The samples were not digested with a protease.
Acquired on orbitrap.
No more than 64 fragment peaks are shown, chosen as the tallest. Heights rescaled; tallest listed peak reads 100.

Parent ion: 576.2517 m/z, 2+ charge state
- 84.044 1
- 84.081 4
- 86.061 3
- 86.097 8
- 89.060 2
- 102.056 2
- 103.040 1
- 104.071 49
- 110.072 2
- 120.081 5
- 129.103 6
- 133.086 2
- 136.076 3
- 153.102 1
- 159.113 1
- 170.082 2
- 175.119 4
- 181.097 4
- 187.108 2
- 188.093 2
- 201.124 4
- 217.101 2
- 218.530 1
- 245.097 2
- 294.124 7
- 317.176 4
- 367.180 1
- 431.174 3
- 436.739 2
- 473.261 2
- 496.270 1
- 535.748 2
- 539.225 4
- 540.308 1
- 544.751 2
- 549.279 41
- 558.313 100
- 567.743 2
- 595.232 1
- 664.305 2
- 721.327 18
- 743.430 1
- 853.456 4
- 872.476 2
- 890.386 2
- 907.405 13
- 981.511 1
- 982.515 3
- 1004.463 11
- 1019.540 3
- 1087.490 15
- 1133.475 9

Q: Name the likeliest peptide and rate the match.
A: M(ox)PWGDPNYR
Reliability: 0.99
Lower-ranked matches: none close

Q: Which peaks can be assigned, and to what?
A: 136.076 imm(Y), 175.119 y1, 181.097 b2-CH4SO, 217.101 a2, 245.097 b2, 367.180 b3-CH4SO, 431.174 b3, 539.225 b5-CH4SO, 549.279 y4, 567.743 p-NH3++, 664.305 y5, 721.327 y6, 890.386 y7-NH3, 907.405 y7, 1004.463 y8

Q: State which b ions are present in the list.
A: b2 and b3.